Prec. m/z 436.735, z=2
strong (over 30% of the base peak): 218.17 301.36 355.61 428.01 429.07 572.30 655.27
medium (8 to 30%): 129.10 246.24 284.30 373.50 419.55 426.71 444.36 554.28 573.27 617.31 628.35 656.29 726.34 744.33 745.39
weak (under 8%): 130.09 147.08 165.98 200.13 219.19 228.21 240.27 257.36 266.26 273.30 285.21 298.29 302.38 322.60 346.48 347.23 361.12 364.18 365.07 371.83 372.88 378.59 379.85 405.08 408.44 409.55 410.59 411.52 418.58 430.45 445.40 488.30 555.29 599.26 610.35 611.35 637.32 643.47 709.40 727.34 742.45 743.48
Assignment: YHKPEAK
Match confidence: confident
Explained intensity: 54%; From protein: transketolase (BEMITA_LOCUS270, A0A7S5HFX9); Residues: 4-10; Species: Bemisia tabaci
Ion assignments: 428.01 [p-18^2+], 572.30 [y5], 655.27 [b5], 355.61 [y6^2+], 218.17 [y2], 444.36 [y4], 573.27 [y5 isotope], 656.29 [b5 isotope], 554.28 [y5-18], 129.10 [y1-18], 726.34 [b6], 200.13 [y2-18], 347.23 [y3], 727.34 [b6 isotope], 445.40 [y4 isotope], 147.08 [y1]

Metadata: The sample analysed here came from Bemisia tabaci. Adults ground in liquid nitrogen, TCA-acetone precipitation, urea solubilisation, DTT reduction, MMTS blocking, trypsin digestion, SPE desalting; nanoLC C18 on LTQ Orbitrap Velos, top-10 DDA, triplicate injections with blanks. Enzyme: trypsin. Instrument used: LTQ Orbitrap Velos. Expect fragment mass errors of up to 0.5 m/z.